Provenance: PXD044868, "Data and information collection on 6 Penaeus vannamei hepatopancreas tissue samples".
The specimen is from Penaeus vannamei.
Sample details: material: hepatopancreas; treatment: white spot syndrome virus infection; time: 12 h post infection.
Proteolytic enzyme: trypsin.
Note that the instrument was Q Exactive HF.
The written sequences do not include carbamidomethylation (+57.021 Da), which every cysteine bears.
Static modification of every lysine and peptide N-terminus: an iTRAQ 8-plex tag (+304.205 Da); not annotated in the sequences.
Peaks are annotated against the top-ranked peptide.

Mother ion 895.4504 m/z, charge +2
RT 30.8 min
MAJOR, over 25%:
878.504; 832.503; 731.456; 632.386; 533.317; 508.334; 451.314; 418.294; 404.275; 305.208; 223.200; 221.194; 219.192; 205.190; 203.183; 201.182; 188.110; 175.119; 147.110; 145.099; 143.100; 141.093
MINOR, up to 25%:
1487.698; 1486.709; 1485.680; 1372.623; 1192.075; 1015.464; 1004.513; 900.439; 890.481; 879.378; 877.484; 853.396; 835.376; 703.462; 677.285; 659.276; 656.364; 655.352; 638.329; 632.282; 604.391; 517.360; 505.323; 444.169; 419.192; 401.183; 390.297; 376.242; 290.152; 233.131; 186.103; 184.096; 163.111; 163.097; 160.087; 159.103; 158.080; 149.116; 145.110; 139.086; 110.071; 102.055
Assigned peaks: 175.119 [y1]; 655.352 [y6]; 900.439 [y8]; 1015.464 [y9]; 1372.623 [y12]; 418.294 [b1]; 517.360 [b2]; 890.481 [b5]; 1004.513 [b6]; 638.329 [y6-NH3]; 390.297 [a1]; 102.055 [immonium E]
Peptide: IVEEDNMPPTGQR - probable
PTMs: only the fixed ones
Share of listed intensity explained: 13%
Species: Penaeus vannamei
Observed mass: 1788.886 Da
Order not shown by the fragments: P8-Q12